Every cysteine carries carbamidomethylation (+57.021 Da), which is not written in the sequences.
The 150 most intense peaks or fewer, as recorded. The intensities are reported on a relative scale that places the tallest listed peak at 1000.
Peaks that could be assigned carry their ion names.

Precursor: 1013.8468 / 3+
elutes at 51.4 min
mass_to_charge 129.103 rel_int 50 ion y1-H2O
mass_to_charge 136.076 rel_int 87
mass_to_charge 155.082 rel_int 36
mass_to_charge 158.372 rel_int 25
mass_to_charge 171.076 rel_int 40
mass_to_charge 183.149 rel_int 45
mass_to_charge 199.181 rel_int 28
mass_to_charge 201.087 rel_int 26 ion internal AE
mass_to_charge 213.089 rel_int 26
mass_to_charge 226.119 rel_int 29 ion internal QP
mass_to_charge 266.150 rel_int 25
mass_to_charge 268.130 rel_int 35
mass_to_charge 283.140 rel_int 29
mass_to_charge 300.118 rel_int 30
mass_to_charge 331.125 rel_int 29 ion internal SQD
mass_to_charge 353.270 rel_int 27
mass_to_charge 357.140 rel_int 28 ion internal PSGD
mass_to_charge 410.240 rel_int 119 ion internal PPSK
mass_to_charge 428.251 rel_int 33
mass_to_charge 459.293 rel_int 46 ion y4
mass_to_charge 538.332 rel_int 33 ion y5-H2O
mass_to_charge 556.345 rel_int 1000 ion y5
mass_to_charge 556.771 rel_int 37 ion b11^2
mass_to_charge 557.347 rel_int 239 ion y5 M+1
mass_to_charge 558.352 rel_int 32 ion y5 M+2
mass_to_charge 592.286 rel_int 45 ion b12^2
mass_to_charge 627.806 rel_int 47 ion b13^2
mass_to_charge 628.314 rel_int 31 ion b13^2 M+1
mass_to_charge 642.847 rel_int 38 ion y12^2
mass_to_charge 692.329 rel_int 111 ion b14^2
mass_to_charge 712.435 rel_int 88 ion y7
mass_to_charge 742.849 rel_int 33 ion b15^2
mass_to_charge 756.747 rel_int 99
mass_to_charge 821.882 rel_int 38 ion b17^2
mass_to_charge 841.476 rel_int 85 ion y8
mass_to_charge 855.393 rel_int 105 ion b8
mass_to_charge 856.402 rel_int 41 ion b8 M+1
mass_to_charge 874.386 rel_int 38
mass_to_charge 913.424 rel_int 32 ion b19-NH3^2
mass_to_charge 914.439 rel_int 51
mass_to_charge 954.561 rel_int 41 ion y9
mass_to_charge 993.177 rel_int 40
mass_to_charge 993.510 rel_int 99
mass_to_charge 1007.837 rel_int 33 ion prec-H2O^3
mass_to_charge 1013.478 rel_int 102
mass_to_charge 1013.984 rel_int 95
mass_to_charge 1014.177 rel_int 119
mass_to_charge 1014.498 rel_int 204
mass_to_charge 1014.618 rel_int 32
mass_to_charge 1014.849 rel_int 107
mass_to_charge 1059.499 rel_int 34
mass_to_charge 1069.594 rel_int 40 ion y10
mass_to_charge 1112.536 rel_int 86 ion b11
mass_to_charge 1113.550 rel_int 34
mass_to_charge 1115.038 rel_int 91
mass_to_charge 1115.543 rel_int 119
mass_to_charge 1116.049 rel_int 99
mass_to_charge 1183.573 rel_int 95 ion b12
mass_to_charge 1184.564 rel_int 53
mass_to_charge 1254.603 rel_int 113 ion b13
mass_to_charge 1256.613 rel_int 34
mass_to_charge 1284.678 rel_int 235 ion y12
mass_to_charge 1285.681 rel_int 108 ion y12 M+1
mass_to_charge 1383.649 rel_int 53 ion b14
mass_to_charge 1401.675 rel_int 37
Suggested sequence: VDRQPSGDSGLAAETSAISQDLEGVPPSKK (prob. 0.90)
PTMs: none | Molecular formula: C127H211N37O49 | Calculated monoisotopic mass: 3038.5156 Da | Precursor error: +1.0 ppm | Cleavages seen: 14 of 29 | Source protein: B-cell CLL/lymphoma 7 protein family member A (BCL7A, Q4VC05) | Position in protein: 168-197 | Measured neutral mass: 3038.519 Da | Order not fixed by the main ion series: V1-D8, S9-L11, S16-A17, S19-Q20, G24-V25, P27-K30

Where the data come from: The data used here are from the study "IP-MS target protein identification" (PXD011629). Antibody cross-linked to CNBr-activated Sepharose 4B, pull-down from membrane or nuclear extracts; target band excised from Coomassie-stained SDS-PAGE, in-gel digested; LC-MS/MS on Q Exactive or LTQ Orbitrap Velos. Experimental condition: material: SDS-PAGE gel band of immunoprecipitate; treatment: immunoprecipitation with monoclonal antibody; extract: antibody pull-down, in-gel digest. Enzyme: trypsin. The fragments were produced by HCD.